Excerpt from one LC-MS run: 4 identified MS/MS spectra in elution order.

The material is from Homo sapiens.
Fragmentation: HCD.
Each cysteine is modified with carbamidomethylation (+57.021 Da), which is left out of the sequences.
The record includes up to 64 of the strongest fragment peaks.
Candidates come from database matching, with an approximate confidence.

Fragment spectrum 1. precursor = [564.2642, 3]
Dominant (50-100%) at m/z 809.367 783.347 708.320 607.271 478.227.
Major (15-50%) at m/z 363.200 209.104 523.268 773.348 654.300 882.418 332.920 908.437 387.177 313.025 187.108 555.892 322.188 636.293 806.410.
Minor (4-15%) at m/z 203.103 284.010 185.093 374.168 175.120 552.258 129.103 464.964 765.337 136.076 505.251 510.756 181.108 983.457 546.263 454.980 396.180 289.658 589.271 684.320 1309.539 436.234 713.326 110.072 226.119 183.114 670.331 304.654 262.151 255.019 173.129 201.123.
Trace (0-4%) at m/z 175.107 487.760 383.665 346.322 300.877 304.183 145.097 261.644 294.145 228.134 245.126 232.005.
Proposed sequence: AHLNSMEVTTEDTSR
Probability correct: 0.99
Calculated monoisotopic mass: 1689.7628 Da | Taxon: Homo sapiens
Fragment annotation: 809.367 (y7); 783.347 (b7); 708.320 (y6); 607.271 (y5); 478.227 (y4); 363.200 (y3); 209.104 (b2); 523.268 (b5); 654.300 (b6); 882.418 (b8); 908.437 (y8); 322.188 (b3); 636.293 (b6-H2O); 203.103 (int(TT)); 185.093 (int(TT-H2O)); 175.120 (y1); 765.337 (b7-H2O); 505.251 (b5-H2O); 181.108 (a2); 983.457 (b9); 396.180 (y7-H2O²⁺); 436.234 (b4); 110.072 (Imm-H); 183.114 (int(VT-H2O)); 262.151 (y2); 173.129 (int(VT-CO)); 201.123 (int(VT)); 175.107 (int(TT-CO)); 383.665 (b7-NH3²⁺); 228.134 (int(LN)); 245.126 (y2-NH3)

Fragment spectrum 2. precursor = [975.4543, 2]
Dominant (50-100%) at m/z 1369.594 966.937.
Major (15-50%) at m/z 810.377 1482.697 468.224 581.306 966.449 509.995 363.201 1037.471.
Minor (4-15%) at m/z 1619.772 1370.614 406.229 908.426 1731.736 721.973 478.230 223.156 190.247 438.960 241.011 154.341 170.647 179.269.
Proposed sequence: TSAAHLNSMEVTTEDTSR
Probability correct: 0.90
Calculated monoisotopic mass: 1948.8796 Da | Taxon: Homo sapiens
Fragment annotation: 1369.594 (y12); 966.937 (p-NH3²⁺); 810.377 (y14²⁺); 1482.697 (y13); 468.224 (b5); 581.306 (b6); 966.449 (p-H2O²⁺); 363.201 (y3); 1037.471 (y9); 1619.772 (y14); 908.426 (y8); 478.230 (y4)

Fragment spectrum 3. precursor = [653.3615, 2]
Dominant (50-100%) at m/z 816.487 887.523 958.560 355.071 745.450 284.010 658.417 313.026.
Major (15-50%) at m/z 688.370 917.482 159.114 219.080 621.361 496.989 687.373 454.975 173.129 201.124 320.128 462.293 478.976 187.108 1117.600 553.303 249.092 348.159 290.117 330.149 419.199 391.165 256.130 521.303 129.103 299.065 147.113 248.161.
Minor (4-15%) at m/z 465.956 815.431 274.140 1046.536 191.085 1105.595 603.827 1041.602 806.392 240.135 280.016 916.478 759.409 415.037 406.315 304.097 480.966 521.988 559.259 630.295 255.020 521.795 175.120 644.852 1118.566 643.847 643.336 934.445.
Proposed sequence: VTM[+15.9949]AAASPVTLTK
Probability correct: 0.99
Calculated monoisotopic mass: 1304.7010 Da | Taxon: Homo sapiens
Fragment annotation: 816.487 (y8); 887.523 (y9); 958.560 (y10); 745.450 (y7); 658.417 (y6); 219.080 (int(M[+15.9949]A)); 621.361 (p-CH4SO²⁺); 173.129 (a2); 201.124 (b2); 320.128 (int(TM[+15.9949]A)); 462.293 (y4); 553.303 (y11²⁺); 249.092 (int(TM[+15.9949])); 348.159 (b3); 290.117 (int(M[+15.9949]AA)); 330.149 (b3-H2O); 419.199 (b4); 391.165 (int(TM[+15.9949]AA)); 256.130 (int(ASP)); 521.303 (y11-CH4SO²⁺); 129.103 (y1-H2O); 147.113 (y1); 248.161 (y2); 191.085 (int(M[+15.9949]A-CO)); 1105.595 (y11); 603.827 (y12²⁺); 1041.602 (y11-CH4SO); 630.295 (b7-H2O); 644.852 (p-NH3²⁺)

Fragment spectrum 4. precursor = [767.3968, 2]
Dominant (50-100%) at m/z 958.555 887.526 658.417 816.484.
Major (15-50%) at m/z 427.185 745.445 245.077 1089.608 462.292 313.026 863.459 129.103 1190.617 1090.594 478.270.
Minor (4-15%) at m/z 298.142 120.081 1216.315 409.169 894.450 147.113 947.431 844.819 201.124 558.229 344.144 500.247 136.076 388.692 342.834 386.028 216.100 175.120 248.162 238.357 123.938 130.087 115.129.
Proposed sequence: EDVTMAAASPVTLTK
Probability correct: 0.99
Calculated monoisotopic mass: 1532.7756 Da | Taxon: Homo sapiens
Fragment annotation: 958.555 (y10); 887.526 (y9); 658.417 (y6); 816.484 (y8); 427.185 (b4-H2O); 745.445 (y7); 245.077 (b2); 1089.608 (y11); 462.292 (y4); 129.103 (y1-H2O); 147.113 (y1); 201.124 (int(VT)); 558.229 (b5-H2O); 344.144 (b3); 248.162 (y2); 130.087 (y1-NH3)